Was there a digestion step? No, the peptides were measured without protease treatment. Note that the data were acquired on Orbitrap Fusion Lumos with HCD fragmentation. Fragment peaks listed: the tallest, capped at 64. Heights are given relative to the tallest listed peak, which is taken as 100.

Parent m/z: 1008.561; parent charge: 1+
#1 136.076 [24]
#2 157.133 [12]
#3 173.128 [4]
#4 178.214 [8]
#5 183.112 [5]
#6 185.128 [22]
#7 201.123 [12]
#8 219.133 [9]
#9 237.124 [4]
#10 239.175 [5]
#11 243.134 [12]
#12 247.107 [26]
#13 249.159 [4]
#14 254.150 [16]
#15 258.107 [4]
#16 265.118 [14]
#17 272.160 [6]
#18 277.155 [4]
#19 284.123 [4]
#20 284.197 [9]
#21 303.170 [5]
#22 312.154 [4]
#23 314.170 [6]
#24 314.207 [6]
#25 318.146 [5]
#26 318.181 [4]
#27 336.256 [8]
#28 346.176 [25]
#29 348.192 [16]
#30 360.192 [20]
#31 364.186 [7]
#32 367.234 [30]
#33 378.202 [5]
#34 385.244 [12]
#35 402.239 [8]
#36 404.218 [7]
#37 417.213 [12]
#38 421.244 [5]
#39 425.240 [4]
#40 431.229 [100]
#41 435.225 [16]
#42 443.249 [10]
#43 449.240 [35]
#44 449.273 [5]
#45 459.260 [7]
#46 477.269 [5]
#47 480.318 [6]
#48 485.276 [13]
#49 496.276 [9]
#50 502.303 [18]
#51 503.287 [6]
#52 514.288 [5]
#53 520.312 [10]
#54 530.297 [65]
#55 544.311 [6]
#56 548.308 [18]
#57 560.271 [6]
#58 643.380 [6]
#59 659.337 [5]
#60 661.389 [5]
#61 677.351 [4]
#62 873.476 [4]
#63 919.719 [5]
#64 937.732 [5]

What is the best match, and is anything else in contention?
ALYTVIETV
Chance of being right: 0.99

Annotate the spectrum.
219.133 = y2, 185.128 = b2, 348.192 = b3, 449.240 = b4, 548.308 = b5, 661.389 = b6, 201.123 = y2-H2O, 443.249 = y4-H2O, 431.229 = b4-H2O, 530.297 = b5-H2O, 643.380 = b6-H2O, 873.476 = b8-H2O, 157.133 = a2, 421.244 = a4, 520.312 = a5, 237.124 = internal-YT-CO, 243.134 = internal-IE, 247.107 = internal-YT-H2O, 249.159 = internal-LY-CO, 265.118 = internal-YT, 277.155 = internal-LY, 314.207 = internal-TVI, 346.176 = internal-YTV-H2O, 360.192 = internal-LYT-H2O, 364.186 = internal-YTV, 378.202 = internal-LYT, 477.269 = internal-LYTV, 136.076 = immonium Y